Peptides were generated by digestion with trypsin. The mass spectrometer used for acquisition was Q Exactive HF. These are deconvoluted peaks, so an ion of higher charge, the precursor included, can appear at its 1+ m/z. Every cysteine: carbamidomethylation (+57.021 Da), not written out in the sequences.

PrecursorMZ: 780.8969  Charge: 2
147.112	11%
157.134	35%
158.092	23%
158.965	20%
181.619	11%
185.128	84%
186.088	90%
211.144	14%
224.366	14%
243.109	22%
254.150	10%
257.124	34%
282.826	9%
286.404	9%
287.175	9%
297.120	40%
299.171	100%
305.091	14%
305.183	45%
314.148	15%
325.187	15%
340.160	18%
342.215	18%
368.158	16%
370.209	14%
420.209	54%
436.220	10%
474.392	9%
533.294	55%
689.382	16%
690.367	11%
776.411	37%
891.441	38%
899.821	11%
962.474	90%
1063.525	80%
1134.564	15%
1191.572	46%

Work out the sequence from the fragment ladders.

The uncharged mass of the precursor at m/z 780.8969 (2+) is 1559.779 Da.

The y series is read from the C-terminus and starts from water plus a proton (19.018):
y1 147.112: +128.094 = K
y3 305.183: +158.071 = a gap consistent with A + S, or G + T
y4 420.209: +115.026 = D
y5 533.294: +113.085 = L/I
y? 689.382: +156.088 = a gap consistent with R, or G + V
y? 776.411: +87.029 = S
y? 891.441: +115.030 = D
y? 962.474: +71.033 = A
y? 1063.525: +101.051 = T
y? 1134.564: +71.039 = A
y? 1191.572: +57.008 = G
What is left from the last y ion to MH+: 369.21 = residues left unassigned

Starting from a proton (1.007), the b series reads from the N-terminus:
b2 185.128: +184.121 = a gap consistent with A + L/I
b3 299.171: +114.043 = N
b4 370.209: +71.038 = A

The steps fix [gap 184.121]NAGATADS[gap 156.088]LD[gap 158.071]K, where a mass stands for residues that they leave open. Each L may be isoleucine.

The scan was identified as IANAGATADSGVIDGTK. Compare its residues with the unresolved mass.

IA weighs 184.121, for the gap of 184.121.
GV weighs 156.090, for the gap of 156.088.
GT weighs 158.069, for the gap of 158.071.
The whole peptide comes to 1559.779 Da, against 1559.779 measured.

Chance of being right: 0.99
Ions assigned: y1 = 147.112; y3 = 305.183; y4 = 420.209; y5 = 533.294; y7 = 689.382; y8 = 776.411; y9 = 891.441; y10 = 962.474; y11 = 1063.525; y12 = 1134.564; y13 = 1191.572; b2 = 185.128; b3 = 299.171; b4 = 370.209; y3-H2O = 287.175; a2 = 157.134; a4 = 342.215; internal AN-CO = 158.092; internal AN = 186.088; internal NAG = 243.109; internal ANA = 257.124; internal ANAG = 314.148